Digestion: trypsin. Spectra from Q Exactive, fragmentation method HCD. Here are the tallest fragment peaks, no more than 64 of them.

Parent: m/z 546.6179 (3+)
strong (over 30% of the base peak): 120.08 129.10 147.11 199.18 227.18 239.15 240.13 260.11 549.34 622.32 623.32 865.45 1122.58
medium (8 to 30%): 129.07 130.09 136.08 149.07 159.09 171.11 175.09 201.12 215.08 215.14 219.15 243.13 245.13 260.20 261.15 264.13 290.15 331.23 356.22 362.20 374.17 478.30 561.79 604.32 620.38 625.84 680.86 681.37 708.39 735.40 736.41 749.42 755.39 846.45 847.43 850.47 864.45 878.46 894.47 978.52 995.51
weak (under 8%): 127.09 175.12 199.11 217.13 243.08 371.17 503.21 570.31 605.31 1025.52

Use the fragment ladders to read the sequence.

Converting the precursor at m/z 546.6179 (3+) to neutral mass gives 1636.832 Da.

y ions read from the C-terminal end; the starting point is water plus a proton (19.018):
y1 147.11: +128.09 = K
y2 260.20: +113.09 = L/I
y3 331.23: +71.03 = A
y4 478.30: +147.07 = F
y5 549.34: +71.04 = A
y6 620.38: +71.04 = A
y7 749.42: +129.04 = E
y8 878.46: +129.04 = E
y9 1025.52: +147.06 = F
y10 1122.58: +97.06 = P
Subtracting the last y ion from MH+: 515.26 = an unresolved gap

The b-ion series, read from the N-terminus, with a start of 1.007 (one proton):
b(n) 129.07: +128.06 = possibly Q, or A + G
b(n) 260.11: +131.04 = M

Between the cleavages of b 260.11 and y 1122.58, by the precursor mass: 256.16 = possibly K + Q

The steps fix <gap 128.06>M<gap 256.16>PFEEAAFALK, where a mass stands for residues that they leave open. L is written for L/I.

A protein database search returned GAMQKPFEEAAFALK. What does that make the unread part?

128.06: GA, 128.059 by calculation
256.16: QK, 256.154 by calculation
Whole peptide: calculated 1636.828 Da, measured 1636.832.

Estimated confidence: very strong, 99%
Explained peaks:
* 120.08 = immonium F
* 129.07 = b2
* 129.10 = y1-H2O
* 130.09 = y1-NH3
* 147.11 = y1
* 260.11 = b3
* 260.20 = y2
* 290.15 = int(AAF)
* 331.23 = y3
* 374.17 = int(PFE)
* 478.30 = y4
* 503.21 = int(PFEE)
* 549.34 = y5
* 561.79 = y10 2+
* 620.38 = y6
* 625.84 = y11 2+
* 680.86 = y12-H2O 2+
* 681.37 = y12-NH3 2+
* 749.42 = y7
* 755.39 = y13 2+
* 878.46 = y8
* 1025.52 = y9
* 1122.58 = y10
Looks chimeric with: LLELPYTNK, charge 2, m/z 545.81; its peaks: b2 227.18, y2 261.15, b3 356.22, y3 362.20, y5 622.32, y6 735.40